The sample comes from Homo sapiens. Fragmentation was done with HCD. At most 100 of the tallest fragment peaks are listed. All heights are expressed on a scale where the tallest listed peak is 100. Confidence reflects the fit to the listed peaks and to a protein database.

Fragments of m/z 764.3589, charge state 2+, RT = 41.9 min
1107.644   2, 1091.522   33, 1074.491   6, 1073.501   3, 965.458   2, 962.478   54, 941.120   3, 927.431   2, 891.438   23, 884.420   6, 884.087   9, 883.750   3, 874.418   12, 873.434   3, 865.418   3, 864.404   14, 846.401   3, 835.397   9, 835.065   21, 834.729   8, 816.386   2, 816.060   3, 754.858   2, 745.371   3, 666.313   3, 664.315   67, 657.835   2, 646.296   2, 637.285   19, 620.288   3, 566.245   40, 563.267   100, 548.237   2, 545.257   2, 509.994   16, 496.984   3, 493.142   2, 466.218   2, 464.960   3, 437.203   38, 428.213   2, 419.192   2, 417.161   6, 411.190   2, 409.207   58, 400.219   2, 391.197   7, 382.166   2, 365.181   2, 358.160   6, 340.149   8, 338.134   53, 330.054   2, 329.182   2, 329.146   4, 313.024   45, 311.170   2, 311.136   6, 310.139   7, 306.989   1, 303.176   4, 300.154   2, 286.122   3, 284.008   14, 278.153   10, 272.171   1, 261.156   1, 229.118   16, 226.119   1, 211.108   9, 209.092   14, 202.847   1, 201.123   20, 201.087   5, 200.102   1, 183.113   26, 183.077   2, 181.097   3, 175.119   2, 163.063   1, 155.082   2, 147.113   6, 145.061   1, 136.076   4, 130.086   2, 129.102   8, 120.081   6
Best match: (pyro)-QPEVEAQVTPGMMK, high
Modifications: cyclisation to pyroglutamate on the N-terminus; Monoisotopic mass: 1526.7109 Da; Share of listed intensity explained: 78%; Cleavages seen: 10 of 13; Taxon: Homo sapiens; Residues the ladder does not order: Q1-P2, Q7-V8, G11-M12
Fragment annotation:
147.113	y1 +K
278.153	y2 +M
466.218	y4 +GM
563.267	y5 +P
664.315	y6 +T
891.438	y8 +QV
962.478	y9 +A
1091.522	y10 +E
209.092	b2 +(pyro)-QP
338.134	b3 +E
437.203	b4 +V
566.245	b5 +E
637.285	b6 +A
864.404	b8 +QV
965.458	b9 +T
129.102	y1-H2O
130.086	y1-NH3
745.371	y7-H2O
873.434	y8-H2O
874.418	y8-NH3
1073.501	y10-H2O
1074.491	y10-NH3
419.192	b4-H2O
548.237	b5-H2O
846.401	b8-H2O
181.097	a2
310.139	a3
409.207	a4
155.082	int. PG
183.077	int. EA-H2O
183.113	int. VT-H2O
200.102	int. AQ
201.087	int. EA
201.123	int. VT
211.108	int. EV-H2O
229.118	int. EV
286.122	int. PGM
300.154	int. VEA
311.136	int. EAQ-H2O
311.170	int. QVT-H2O
329.146	int. EAQ
329.182	int. QVT
340.149	int. EVE-H2O
358.160	int. EVE
400.219	int. AQVT
417.161	int. PGMM
428.213	int. VEAQ